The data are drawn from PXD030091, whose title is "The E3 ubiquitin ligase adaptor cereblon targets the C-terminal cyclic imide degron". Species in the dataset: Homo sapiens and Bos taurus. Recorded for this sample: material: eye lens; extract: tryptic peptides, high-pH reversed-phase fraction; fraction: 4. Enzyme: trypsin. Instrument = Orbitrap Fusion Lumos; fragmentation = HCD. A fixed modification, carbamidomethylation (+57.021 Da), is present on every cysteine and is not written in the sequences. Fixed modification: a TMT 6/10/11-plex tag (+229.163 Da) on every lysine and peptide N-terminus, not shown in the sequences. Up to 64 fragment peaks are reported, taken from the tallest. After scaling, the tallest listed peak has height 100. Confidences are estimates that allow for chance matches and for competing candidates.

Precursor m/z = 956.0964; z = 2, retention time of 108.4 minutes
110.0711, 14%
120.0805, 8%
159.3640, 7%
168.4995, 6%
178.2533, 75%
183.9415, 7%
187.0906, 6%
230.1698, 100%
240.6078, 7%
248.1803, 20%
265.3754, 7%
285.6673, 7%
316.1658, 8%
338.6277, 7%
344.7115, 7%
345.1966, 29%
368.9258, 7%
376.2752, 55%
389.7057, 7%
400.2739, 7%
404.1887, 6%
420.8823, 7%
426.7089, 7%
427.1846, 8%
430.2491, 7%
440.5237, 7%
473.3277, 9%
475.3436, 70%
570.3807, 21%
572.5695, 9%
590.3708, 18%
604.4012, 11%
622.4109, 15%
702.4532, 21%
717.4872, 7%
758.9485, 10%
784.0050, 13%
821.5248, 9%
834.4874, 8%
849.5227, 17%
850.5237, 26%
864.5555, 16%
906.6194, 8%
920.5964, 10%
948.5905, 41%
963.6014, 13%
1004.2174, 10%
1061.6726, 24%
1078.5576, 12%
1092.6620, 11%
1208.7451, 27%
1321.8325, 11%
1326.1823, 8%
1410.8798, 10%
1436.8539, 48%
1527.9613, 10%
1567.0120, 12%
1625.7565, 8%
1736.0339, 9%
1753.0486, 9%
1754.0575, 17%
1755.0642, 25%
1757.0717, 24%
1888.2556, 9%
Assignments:
376.2752 → y1
475.3436 → y2
590.3708 → y3
850.5237 → y5
963.6014 → y6
1567.0120 → y9
784.0050 → y9²⁺
345.1966 → b1
702.4532 → b2
849.5227 → b3
948.5905 → b4
1061.6726 → b5
1208.7451 → b6
1321.8325 → b7
1436.8539 → b8
821.5248 → a3
920.5964 → a4
604.4012 → internal-KFV
717.4872 → internal-KFVI
120.0805 → imm. F
230.1698 → intact tag
Peptide: DKFVIFLDVK 0.99
Mass error: -3.5 ppm | Matched intensity: 53% | Backbone bonds with an ion: 9 of 9 | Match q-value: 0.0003 | Measured neutral mass: 1910.178 Da